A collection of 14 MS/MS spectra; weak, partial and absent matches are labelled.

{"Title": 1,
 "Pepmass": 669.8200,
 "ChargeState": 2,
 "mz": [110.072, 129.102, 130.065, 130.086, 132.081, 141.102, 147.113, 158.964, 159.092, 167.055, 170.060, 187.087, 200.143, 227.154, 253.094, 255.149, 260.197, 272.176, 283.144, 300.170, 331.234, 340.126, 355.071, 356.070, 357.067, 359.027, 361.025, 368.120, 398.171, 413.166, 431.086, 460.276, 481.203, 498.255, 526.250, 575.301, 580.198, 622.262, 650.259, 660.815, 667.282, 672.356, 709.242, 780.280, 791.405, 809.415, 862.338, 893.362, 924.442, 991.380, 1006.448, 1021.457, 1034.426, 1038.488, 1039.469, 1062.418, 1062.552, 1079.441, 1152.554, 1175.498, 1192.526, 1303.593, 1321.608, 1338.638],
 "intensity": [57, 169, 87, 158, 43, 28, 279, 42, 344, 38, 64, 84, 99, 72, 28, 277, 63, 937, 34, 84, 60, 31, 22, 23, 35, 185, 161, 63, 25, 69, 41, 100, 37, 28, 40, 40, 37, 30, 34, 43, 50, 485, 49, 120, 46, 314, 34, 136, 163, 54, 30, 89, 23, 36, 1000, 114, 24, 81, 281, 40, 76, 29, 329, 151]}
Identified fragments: -
Proposed sequence: no peptide assigned
Neutral mass: 1337.625 Da

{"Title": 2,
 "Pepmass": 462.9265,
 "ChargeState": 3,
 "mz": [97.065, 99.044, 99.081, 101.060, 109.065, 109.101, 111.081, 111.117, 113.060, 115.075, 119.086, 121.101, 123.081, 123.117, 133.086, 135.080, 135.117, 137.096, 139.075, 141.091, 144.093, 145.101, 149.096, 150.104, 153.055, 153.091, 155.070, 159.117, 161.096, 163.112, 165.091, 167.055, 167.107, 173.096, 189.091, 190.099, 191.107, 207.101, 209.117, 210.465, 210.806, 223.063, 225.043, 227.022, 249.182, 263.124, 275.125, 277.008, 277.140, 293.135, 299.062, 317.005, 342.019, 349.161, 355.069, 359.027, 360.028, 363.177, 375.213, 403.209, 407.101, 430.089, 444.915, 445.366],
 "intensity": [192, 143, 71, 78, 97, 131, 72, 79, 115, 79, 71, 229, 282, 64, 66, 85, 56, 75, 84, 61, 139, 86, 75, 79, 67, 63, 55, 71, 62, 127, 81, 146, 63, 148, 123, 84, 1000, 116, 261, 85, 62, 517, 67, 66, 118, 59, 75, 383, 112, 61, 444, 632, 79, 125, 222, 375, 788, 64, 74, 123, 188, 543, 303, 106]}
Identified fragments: -
Proposed sequence: unknown
Neutral mass: 1385.758 Da

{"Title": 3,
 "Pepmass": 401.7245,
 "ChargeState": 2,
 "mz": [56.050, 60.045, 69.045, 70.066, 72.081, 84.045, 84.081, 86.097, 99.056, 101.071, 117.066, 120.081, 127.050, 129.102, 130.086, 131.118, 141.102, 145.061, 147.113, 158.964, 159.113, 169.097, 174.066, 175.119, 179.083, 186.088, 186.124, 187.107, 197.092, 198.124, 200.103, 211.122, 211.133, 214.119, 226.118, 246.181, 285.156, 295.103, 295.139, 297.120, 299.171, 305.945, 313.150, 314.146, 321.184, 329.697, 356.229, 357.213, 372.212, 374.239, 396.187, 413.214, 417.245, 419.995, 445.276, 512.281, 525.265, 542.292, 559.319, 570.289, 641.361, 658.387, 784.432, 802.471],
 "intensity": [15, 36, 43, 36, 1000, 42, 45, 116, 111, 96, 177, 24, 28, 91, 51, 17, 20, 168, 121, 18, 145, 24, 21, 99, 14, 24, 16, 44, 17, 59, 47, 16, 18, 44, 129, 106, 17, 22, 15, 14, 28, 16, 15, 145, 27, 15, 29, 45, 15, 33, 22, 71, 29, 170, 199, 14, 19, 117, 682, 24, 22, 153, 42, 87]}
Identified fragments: -
Proposed sequence: none found
Neutral mass: 801.434 Da

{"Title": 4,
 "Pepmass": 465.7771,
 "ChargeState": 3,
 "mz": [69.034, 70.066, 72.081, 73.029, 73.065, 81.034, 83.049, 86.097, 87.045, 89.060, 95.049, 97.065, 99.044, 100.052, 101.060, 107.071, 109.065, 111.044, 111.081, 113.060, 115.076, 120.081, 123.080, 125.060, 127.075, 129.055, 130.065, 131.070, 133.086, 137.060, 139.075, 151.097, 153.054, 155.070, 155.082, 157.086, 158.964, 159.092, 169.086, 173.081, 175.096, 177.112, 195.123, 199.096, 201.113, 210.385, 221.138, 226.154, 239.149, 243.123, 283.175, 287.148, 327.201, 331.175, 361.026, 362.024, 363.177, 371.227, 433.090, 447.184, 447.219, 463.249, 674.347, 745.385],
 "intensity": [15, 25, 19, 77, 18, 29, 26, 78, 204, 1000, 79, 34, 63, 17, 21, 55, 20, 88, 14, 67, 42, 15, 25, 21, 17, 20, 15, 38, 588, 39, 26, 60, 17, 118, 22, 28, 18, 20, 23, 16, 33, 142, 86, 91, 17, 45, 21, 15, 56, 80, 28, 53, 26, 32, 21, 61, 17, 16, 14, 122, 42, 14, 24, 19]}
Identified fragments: -
Proposed sequence: no peptide assigned
Neutral mass: 1394.309 Da

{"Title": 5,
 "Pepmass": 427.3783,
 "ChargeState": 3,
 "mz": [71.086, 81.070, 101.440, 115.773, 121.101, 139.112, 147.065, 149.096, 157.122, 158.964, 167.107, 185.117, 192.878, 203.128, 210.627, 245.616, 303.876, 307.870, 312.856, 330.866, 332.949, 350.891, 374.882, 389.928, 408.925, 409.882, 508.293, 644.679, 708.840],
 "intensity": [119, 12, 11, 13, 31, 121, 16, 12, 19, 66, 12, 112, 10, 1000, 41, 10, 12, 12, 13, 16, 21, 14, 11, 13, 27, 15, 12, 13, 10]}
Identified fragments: -
Proposed sequence: unidentified
Neutral mass: 1279.113 Da

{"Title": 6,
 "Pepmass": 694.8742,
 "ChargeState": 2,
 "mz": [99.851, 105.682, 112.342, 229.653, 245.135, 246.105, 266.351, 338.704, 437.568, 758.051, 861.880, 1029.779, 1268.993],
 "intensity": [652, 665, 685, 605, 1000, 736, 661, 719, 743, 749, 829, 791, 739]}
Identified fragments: -
Proposed sequence: unassigned
Neutral mass: 1387.734 Da

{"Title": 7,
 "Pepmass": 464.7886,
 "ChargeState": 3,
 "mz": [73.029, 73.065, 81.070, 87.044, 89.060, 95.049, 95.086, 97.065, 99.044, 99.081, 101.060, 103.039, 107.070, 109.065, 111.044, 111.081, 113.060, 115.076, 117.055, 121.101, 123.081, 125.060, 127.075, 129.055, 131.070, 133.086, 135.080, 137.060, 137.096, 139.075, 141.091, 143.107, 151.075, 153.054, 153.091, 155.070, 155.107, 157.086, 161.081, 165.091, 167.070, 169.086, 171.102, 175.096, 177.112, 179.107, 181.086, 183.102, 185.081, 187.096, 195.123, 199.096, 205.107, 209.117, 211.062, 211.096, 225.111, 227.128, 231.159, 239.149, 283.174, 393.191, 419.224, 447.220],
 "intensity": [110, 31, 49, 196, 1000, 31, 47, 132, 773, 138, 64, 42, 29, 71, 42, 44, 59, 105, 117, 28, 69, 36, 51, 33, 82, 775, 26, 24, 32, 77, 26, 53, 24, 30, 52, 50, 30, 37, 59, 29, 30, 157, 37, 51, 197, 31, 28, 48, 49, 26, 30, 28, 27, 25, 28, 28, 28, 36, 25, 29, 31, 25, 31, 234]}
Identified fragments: -
Proposed sequence: unidentified
Neutral mass: 1391.344 Da

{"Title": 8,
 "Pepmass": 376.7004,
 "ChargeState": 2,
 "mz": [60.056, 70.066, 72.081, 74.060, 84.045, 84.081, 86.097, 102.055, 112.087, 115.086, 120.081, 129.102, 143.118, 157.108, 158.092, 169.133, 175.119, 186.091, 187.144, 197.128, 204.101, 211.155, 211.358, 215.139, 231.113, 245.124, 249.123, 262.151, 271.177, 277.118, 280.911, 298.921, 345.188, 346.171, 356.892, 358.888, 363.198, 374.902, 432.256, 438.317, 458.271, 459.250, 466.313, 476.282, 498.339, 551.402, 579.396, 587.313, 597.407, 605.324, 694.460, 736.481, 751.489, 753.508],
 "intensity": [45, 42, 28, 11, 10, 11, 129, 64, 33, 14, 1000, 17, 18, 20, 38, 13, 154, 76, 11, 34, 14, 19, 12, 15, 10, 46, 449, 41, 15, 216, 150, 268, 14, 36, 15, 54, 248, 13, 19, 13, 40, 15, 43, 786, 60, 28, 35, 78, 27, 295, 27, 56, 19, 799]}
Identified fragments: -
Proposed sequence: no confident match
Neutral mass: 751.386 Da

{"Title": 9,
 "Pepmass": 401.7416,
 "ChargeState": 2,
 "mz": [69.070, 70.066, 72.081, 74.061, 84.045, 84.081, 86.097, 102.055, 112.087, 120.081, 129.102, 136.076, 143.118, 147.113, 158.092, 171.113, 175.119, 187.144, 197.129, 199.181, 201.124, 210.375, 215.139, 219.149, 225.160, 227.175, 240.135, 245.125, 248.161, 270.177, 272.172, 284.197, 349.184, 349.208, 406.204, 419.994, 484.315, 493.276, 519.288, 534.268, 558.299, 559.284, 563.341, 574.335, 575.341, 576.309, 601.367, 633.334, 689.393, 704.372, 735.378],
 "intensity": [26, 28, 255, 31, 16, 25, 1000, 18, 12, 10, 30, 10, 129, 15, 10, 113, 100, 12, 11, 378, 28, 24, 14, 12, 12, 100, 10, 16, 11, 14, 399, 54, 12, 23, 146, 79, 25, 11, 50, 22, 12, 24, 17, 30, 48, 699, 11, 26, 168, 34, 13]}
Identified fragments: -
Proposed sequence: unassigned
Neutral mass: 801.469 Da

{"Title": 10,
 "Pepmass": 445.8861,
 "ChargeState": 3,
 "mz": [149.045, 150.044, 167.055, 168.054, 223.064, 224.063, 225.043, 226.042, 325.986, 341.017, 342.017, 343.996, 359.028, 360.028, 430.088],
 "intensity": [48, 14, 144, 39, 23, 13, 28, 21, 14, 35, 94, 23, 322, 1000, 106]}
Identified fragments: -
Proposed sequence: KIDEM(ox)IEEANK
Confidence: 60%
Neutral mass: 1334.636 Da

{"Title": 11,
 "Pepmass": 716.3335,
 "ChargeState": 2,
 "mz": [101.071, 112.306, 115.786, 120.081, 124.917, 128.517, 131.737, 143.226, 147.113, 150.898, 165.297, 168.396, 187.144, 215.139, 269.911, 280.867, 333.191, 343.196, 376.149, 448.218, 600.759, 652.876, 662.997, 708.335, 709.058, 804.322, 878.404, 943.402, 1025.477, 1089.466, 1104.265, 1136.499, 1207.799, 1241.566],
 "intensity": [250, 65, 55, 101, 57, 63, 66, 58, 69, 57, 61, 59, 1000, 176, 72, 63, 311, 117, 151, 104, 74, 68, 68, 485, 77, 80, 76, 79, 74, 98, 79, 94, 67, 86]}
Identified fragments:
ion	m/z
y1	147.113
y2	333.191
y3	448.218
y5	708.335
y8	1089.466
b2	215.139
b3	343.196
y7-CH4SO	878.404
y8-CH4SO	1025.477
y9-NH3^2+	600.759
a2	187.144
PYD internal	376.149
Q immonium	101.071
F immonium	120.081
Proposed sequence: TIQFSM(ox)PYDWK
Confidence: 99%
PTMs: oxidation on M6
Cleavages seen: 6 of 10
Protein match: Uncharacterized protein (NVIE_028080, A0A060HKP0)
Neutral mass: 1430.652 Da

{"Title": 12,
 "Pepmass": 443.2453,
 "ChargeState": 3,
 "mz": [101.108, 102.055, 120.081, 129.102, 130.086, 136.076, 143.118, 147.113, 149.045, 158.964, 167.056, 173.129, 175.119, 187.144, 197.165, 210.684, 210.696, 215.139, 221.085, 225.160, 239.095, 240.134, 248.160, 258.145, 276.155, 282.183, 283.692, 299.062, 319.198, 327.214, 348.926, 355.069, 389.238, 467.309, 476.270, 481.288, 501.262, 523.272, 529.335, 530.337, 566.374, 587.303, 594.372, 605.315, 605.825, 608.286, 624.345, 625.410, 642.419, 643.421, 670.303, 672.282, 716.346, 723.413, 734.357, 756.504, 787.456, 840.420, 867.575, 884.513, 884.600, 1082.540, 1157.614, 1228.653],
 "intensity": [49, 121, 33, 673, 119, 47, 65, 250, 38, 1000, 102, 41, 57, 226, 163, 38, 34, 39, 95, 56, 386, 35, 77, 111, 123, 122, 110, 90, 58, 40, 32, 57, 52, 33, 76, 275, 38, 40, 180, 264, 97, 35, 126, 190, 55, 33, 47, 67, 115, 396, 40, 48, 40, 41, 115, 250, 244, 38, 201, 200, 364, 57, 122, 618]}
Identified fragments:
ion	m/z
y1	147.113
y2	276.155
y3	389.238
y4	476.270
y5	605.315
y6	734.357
y9^2+	501.262
y10	1157.614
y11	1228.653
b3	327.214
b5	481.288
b6	594.372
b7	723.413
y1-H2O	129.102
y1-NH3	130.086
y2-H2O	258.145
y5-H2O	587.303
y6-H2O	716.346
y11-H2O^2+	605.825
a2	143.118
a6	566.374
K immonium	101.108
E immonium	102.055
Proposed sequence: VARPGIEESIEK
Confidence: 99%
PTMs: none
Cleavages seen: 10 of 11
Protein match: ABC-1 domain-containing protein (NVIE_027970, A0A060HKN0)
Neutral mass: 1326.714 Da

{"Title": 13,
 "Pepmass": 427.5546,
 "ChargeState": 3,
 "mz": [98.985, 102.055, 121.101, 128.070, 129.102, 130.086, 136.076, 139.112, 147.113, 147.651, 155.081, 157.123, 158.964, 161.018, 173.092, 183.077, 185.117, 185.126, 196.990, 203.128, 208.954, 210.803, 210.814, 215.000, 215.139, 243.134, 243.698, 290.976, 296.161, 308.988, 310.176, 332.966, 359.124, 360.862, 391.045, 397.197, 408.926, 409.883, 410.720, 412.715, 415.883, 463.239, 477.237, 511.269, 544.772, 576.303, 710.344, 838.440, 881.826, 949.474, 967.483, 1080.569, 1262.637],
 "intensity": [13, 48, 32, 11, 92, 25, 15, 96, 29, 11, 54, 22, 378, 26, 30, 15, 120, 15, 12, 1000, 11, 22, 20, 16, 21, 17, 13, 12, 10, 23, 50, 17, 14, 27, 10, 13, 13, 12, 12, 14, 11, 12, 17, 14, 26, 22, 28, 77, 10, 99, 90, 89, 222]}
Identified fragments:
ion	m/z
y1	147.113
y2	310.176
y5	710.344
y6	838.440
y7	967.483
y8	1080.569
y8^3+	360.862
y9^2+	576.303
y1-H2O	129.102
y1-NH3	130.086
y6-H2O^2+	410.720
y7-H2O	949.474
b2-H2O	183.077
b3-H2O	296.161
b7-H2O^2+	412.715
b8-H2O^2+	477.237
a1	102.055
a2	173.092
Y immonium	136.076
Proposed sequence: EALEKDREYK
Confidence: 99%
PTMs: none
Cleavages seen: 7 of 9
Protein match: Uncharacterized protein (NVIE_005910, A0A060HGU1)
Neutral mass: 1279.642 Da

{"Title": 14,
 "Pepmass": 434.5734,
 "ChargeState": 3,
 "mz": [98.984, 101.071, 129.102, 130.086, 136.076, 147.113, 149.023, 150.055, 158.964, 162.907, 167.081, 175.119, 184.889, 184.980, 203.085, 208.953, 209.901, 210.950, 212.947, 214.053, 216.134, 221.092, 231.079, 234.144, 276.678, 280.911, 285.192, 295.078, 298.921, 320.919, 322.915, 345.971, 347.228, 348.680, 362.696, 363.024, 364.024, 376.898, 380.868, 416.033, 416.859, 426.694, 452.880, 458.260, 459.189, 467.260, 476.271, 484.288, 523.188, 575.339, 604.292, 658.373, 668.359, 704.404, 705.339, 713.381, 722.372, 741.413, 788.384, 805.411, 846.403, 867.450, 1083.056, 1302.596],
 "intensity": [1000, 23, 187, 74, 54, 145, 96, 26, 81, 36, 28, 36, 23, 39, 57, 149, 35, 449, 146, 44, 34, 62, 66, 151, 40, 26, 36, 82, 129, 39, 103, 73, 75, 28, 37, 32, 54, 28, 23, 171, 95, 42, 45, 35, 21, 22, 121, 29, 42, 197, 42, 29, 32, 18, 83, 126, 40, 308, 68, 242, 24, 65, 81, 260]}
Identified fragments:
ion	m/z
y1	147.113
y5	604.292
y6	705.339
b4	484.288
y1-H2O	129.102
y1-NH3	130.086
b4-NH3	467.260
Q immonium	101.071
Proposed sequence: LKQNITEDNVK
Confidence: 90%
PTMs: none
Cleavages seen: 4 of 10
Protein match: Large ribosomal subunit protein P1 (rpl12p, A0A060HQZ0)
Neutral mass: 1300.698 Da

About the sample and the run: Taxonomy: Nitrososphaera viennensis EN76. The peptides come from proteins digested with trypsin. Instrument: Q Exactive HF. Note that fragments of known charge are reported as if singly charged.